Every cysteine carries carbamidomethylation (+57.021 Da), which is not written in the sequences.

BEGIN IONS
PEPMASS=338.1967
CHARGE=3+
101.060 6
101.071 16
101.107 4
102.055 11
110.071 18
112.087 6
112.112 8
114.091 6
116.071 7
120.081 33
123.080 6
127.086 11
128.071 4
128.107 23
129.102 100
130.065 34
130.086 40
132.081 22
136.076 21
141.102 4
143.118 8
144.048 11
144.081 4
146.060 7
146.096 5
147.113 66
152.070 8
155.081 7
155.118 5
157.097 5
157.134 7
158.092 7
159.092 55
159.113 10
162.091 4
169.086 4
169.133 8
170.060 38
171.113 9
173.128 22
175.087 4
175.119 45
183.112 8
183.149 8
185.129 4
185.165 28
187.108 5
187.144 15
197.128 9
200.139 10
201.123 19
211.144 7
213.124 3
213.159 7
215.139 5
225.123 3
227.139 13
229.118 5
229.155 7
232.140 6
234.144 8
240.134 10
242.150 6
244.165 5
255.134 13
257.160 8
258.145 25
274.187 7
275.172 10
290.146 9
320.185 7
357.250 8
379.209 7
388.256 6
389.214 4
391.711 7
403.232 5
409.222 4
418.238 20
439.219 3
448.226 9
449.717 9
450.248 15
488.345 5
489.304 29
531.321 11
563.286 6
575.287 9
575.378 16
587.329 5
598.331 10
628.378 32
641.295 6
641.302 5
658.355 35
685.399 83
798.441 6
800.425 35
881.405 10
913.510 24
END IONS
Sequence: VLDGPLKDR
Est. probability: 99%
Chemical formula: C44H77N13O14
Precursor error: -3.0 ppm
Share of listed intensity explained: 23%
Bond coverage: 8 of 8
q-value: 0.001
Order not shown by the fragments: none
Ion assignments: 175.119 -> y1; 290.146 -> y2; 418.238 -> y3; 531.321 -> y4; 628.378 -> y5; 685.399 -> y6; 800.425 -> y7; 913.510 -> y8; 213.159 -> b2; 158.092 -> y1-NH3; 257.160 -> y4-H2O^2+; 391.711 -> y7-H2O^2+; 185.165 -> a2; 101.107 -> immonium K; 112.087 -> immonium R-NH3

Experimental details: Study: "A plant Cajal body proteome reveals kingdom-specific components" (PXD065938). Sample from Nicotiana benthamiana. The study isolates plant Cajal bodies from Nicotiana benthamiana leaves by fluorescence-activated nuclei and particle sorting of coilin-GFP-labelled particles and profiles them by label-free proteomics against nuclear input and negative-control samples. TurboID proximity labelling with Cajal body proteins as baits, against free TurboID, complements the isolated proteome. The deposited runs are search-engine peak list partitions, each pooling spectra from all samples of one experiment. Peptides were produced with trypsin as the protease. Charge deconvolution was applied to those fragments whose charge was readable.